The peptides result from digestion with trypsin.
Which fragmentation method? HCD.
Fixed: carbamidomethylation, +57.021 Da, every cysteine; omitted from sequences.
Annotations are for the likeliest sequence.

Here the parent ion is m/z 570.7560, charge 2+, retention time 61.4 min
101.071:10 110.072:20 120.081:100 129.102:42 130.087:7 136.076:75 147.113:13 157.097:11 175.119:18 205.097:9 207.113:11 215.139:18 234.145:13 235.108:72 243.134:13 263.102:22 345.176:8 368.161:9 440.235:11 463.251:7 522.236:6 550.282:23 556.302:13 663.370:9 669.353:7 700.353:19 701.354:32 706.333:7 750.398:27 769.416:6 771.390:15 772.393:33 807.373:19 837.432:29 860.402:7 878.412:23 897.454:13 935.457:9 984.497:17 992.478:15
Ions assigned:
147.113: y1 +K
234.145: y2 +S
706.333: y6
807.373: y7 +T
878.412: y8 +A
263.102: b2 +DF
129.102: y1-18
130.087: y1-17
345.176: y3-18
860.402: y8-18
235.108: a2
120.081: imm. F
Likeliest peptide: DFATEVDESK (99%)
PTMs: none | Molecular formula: C48H73N11O21 | Mass error: -0.7 ppm | Explained intensity: 41% | Bond coverage: 5 of 9 | Observed mass: 1139.497 Da | Stretches of unproven order: D1-F2, E5-E8